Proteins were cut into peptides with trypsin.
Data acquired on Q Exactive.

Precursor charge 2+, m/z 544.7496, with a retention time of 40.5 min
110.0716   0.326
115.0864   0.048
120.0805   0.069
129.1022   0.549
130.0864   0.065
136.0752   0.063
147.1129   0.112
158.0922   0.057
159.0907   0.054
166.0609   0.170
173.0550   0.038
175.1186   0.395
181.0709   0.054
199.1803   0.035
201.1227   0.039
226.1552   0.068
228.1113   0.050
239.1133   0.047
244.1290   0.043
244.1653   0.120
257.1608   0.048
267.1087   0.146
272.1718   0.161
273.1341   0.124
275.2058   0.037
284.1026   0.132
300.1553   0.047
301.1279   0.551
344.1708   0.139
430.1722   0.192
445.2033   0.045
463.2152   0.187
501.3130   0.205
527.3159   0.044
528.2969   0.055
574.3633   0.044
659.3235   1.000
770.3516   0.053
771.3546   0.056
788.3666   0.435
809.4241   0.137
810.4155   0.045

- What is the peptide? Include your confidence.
  #1 YHEPNSWR 95%

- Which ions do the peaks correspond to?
  659.3235 -> y5, 301.1279 -> b2, 788.3666 -> y6, 175.1186 -> y1, 110.0716 -> imm H, 430.1722 -> b3, 463.2152 -> y7++, 267.1087 -> internal-HE, 344.1708 -> y2-NH3, 273.1341 -> a2, 136.0752 -> imm Y, 158.0922 -> y1-NH3, 159.0907 -> imm W, 770.3516 -> y6-H2O, 239.1133 -> internal-HE-CO

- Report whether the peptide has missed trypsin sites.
  None.